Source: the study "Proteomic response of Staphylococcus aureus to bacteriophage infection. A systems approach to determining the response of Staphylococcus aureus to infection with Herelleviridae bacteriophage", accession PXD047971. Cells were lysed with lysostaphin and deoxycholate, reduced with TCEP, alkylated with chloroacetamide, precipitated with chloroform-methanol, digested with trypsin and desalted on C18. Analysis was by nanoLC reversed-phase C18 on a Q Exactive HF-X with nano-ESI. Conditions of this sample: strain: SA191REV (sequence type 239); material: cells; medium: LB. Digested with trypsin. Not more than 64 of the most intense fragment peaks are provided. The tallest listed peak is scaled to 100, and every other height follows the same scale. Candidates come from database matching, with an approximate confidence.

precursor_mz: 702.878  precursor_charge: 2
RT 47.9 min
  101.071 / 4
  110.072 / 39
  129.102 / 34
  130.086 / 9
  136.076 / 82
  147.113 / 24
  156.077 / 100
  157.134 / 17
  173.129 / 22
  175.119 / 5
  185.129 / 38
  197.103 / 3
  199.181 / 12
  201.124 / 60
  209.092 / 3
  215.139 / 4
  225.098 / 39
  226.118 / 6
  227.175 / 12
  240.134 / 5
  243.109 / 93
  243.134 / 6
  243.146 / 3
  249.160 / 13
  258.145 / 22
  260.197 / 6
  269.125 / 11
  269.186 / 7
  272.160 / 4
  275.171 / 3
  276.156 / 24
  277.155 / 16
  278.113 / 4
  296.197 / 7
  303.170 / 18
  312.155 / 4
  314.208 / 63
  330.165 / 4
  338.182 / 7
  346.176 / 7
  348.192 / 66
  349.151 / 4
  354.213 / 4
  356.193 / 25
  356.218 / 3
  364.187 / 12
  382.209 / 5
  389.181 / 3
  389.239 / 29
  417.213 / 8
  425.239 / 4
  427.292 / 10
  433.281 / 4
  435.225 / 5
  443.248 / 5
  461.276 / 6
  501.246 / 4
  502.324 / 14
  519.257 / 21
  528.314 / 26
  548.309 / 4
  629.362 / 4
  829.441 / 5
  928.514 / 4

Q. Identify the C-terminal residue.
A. Lysine (K)

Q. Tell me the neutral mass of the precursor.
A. 1403.741 Da, from (m/z − 1.00728) × 2.

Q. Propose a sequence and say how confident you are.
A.
  KNYAVEATPGNLK (0.99)

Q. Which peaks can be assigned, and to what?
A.
147.113 → y1 +K
260.197 → y2 +L
528.314 → y5 +PGN
629.362 → y6 +T
829.441 → y8 +EA
928.514 → y9 +V
243.146 → b2 +KN
129.102 → y1-H2O
130.086 → y1-NH3
226.118 → b2-NH3
389.181 → b3-NH3
136.076 → Imm-Y

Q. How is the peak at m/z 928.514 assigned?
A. The signal at m/z 928.514 is annotated y9: the last 9 residues (VEATPGNLK), charge 1+.